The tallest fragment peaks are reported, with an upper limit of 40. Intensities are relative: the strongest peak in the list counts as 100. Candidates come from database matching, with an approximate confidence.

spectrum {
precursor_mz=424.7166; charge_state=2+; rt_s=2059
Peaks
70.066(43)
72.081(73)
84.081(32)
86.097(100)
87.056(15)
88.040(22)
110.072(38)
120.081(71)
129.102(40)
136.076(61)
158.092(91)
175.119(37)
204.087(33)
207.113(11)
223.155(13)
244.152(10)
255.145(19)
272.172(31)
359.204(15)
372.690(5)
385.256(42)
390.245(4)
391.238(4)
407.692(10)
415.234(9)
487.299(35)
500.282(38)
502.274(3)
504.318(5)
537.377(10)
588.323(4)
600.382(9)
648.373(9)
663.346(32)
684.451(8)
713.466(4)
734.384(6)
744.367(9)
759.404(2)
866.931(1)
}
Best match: NAYDIPR
How sure: firm
Next best: n/a
PTMs: none
Calculated monoisotopic mass: 847.4188 Da
Error: -0.2 ppm
Intensity explained: 53%
Backbone bonds with an ion: 6 of 6
Measured neutral mass: 847.419 Da
Annotated peaks: {"immonium P": 70.066, "immonium L/I": 86.097, "a1": 87.056, "immonium D": 88.040, "immonium Y": 136.076, "a2": 158.092, "y1": 175.119, "y2-17": 255.145, "y2": 272.172, "y3": 385.256, "y4": 500.282, "y5": 663.346, "y6": 734.384}

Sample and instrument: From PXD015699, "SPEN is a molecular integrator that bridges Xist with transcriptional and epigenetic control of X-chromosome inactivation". Material from Mus musculus was analysed. Sample details: material: nuclear extract; extract: GFP-trap immunoprecipitate. Proteins were proteolysed with trypsin. Fragmentation by HCD; spectra measured on Q Exactive HF-X.